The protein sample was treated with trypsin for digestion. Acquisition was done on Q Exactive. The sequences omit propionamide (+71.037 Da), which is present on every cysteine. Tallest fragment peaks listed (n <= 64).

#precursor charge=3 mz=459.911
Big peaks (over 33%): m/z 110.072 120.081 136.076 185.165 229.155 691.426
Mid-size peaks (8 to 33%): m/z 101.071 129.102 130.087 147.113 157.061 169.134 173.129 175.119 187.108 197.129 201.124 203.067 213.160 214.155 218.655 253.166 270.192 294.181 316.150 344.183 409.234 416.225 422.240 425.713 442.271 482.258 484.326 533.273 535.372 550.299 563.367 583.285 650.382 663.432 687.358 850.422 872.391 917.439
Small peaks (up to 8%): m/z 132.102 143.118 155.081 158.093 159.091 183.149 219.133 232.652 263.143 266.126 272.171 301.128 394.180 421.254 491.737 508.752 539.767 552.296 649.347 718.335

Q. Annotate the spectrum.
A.
- 147.113: y1
- 294.181: y2
- 422.240: y4
- 550.299: y5
- 687.358: y6
- 344.183: y6++
- 850.422: y7
- 425.713: y7++
- 482.258: y8++
- 539.767: y9++
- 583.285: y10++
- 213.160: b2
- 129.102: y1-H2O
- 130.087: y1-NH3
- 533.273: y5-NH3
- 185.165: a2
- 316.150: int SDL
- 101.071: immonium Q
- 110.072: immonium H
- 120.081: immonium F
- 136.076: immonium Y

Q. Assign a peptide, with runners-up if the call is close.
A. LVSDLYHQGAFK
Probability correct: 99%

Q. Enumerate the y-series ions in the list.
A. y1, y2, y4, y5, y6, y7, y8, y9 and y10.